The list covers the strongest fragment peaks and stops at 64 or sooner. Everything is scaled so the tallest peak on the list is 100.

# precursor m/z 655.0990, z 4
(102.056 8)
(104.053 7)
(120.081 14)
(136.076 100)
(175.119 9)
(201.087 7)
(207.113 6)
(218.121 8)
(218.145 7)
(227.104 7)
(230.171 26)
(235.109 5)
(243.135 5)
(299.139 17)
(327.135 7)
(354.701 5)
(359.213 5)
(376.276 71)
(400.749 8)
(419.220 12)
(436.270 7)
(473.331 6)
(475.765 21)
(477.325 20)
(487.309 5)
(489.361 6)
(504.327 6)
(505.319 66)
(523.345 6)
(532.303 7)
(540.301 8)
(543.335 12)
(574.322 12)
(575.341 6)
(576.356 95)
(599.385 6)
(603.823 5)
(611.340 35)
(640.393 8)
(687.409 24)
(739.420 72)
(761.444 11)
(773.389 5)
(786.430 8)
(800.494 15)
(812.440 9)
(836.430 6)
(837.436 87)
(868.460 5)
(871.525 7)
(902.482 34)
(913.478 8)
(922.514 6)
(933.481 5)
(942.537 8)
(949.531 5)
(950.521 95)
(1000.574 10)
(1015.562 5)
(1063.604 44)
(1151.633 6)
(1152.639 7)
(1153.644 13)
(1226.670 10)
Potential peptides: {"[+229.1629]-AC[+57.0215]LLIAEMSSAGSLATGDYTK[+229.1629]": "99%"}
PTMs: a TMT 6/10/11-plex tag on the N-terminus, carbamidomethylation on C2 and a TMT 6/10/11-plex tag on K21
Molecular formula: C107[13C]8H191N25[15N]2O37S2
Calculated monoisotopic mass: 2616.3545 Da
Mass error: +4.7 ppm
Explained intensity: 28%
Cleavages seen: 10 of 20
From protein: Uridine 5'-monophosphate synthase (Umps, A0ABK0M2N2)
Position in protein: 364-384
Taxon: Rattus norvegicus
Order taken from the database: A1-L3, M8-A15, G17-D18
Fragment assignments:
(102.056 8) [immonium E]
(104.053 7) [immonium M]
(120.081 14) [?]
(136.076 100) [immonium Y]
(175.119 9) [?]
(201.087 7) [?]
(207.113 6) [?]
(218.121 8) [?]
(218.145 7) [?]
(227.104 7) [?]
(230.171 26) [intact tag]
(235.109 5) [?]
(243.135 5) [?]
(299.139 17) [?]
(327.135 7) [?]
(354.701 5) [?]
(359.213 5) [?]
(376.276 71) [y1]
(400.749 8) [?]
(419.220 12) [?]
(436.270 7) [?]
(473.331 6) [?]
(475.765 21) [?]
(477.325 20) [y2]
(487.309 5) [?]
(489.361 6) [?]
(504.327 6) [?]
(505.319 66) [?]
(523.345 6) [?]
(532.303 7) [?]
(540.301 8) [y8-H2O^2+]
(543.335 12) [?]
(574.322 12) [b3]
(575.341 6) [?]
(576.356 95) [?]
(599.385 6) [?]
(603.823 5) [?]
(611.340 35) [?]
(640.393 8) [y3]
(687.409 24) [b4]
(739.420 72) [?]
(761.444 11) [?]
(773.389 5) [?]
(786.430 8) [?]
(800.494 15) [b5]
(812.440 9) [y5]
(836.430 6) [?]
(837.436 87) [?]
(868.460 5) [?]
(871.525 7) [b6]
(902.482 34) [?]
(913.478 8) [y6]
(922.514 6) [?]
(933.481 5) [?]
(942.537 8) [?]
(949.531 5) [?]
(950.521 95) [?]
(1000.574 10) [b7]
(1015.562 5) [?]
(1063.604 44) [?]
(1151.633 6) [?]
(1152.639 7) [?]
(1153.644 13) [?]
(1226.670 10) [?]

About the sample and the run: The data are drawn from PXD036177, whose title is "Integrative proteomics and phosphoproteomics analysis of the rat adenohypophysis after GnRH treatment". Source organism: Rattus norvegicus. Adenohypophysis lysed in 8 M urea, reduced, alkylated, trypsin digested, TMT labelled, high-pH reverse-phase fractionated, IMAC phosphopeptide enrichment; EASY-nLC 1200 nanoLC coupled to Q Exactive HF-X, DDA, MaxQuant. Proteins were cut into peptides with trypsin. The method of fragmentation was HCD.